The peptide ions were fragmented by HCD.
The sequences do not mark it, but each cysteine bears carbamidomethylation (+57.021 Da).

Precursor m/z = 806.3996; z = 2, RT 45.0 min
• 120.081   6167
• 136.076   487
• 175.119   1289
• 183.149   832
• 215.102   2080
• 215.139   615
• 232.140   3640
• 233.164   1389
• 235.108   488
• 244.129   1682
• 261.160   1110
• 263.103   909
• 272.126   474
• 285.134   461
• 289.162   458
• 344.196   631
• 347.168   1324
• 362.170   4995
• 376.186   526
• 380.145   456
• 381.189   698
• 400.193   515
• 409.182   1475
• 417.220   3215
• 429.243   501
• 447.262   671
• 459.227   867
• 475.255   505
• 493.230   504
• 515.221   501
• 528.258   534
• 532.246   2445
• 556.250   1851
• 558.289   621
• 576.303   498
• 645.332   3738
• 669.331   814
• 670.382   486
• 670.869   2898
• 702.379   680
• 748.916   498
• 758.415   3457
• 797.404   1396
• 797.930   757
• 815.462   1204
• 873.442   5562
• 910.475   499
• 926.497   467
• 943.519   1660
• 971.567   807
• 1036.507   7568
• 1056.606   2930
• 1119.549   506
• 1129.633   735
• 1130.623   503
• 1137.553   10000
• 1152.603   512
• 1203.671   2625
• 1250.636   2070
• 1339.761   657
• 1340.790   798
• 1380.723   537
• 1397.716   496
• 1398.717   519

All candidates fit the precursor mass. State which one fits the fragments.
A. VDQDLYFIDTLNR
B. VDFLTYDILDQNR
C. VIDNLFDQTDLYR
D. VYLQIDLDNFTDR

B, VDFLTYDILDQNR.

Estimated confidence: fairly confident
Annotation:
y1+: 175.12
y2+: 289.16
y3+: 417.22
y4+: 532.25
y5+: 645.33
y6+: 758.42
y7+: 873.44
y8+: 1036.51
y9+: 1137.55
y10+: 1250.64
y11+: 1397.72
b2+: 215.10
b3+: 362.17
b4+: 475.26
b5+: 576.30
y3-NH3+: 400.19
y4-NH3+: 515.22
y9-H2O+: 1119.55
b5-H2O+: 558.29
a4+: 447.26
precursor-H2O++: 797.40
LT internal: 215.14
FL-CO internal: 233.16
DF-CO internal: 235.11
FL internal: 261.16
DF internal: 263.10
DFL internal: 376.19
TYD internal: 380.15
LTYD internal: 493.23
imm F: 120.08
imm Y: 136.08
y11+ M+1: 1398.72